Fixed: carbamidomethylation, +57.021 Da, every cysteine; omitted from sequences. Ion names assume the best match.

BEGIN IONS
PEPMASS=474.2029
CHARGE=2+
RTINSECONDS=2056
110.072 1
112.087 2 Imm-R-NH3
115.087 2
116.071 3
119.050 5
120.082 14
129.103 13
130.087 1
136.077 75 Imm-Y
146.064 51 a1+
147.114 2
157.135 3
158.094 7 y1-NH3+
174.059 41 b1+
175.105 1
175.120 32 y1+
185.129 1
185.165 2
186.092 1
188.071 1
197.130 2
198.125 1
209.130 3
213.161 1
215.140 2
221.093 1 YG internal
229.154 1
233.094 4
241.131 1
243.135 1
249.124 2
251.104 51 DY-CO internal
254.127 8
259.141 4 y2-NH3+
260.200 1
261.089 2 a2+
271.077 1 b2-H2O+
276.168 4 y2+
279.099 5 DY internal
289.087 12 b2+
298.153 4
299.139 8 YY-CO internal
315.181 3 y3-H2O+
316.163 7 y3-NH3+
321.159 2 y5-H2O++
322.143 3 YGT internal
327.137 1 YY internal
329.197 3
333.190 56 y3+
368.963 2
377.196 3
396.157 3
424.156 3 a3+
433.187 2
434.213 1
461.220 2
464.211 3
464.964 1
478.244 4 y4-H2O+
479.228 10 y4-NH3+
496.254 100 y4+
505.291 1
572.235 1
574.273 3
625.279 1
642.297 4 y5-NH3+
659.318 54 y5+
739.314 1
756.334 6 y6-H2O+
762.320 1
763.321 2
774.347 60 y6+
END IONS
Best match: (ac)-MDYYGTR, very strong, 99%
PTMs: acetylation on the N-terminus | Precursor mass error: +6.1 ppm | Protein: Protein SEC13 homolog (SEC13, P55735) | Residues: 21-27 | Taxon: Homo sapiens | Measured neutral mass: 946.391 Da

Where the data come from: The sample was obtained from Homo sapiens. The fragments were produced by HCD.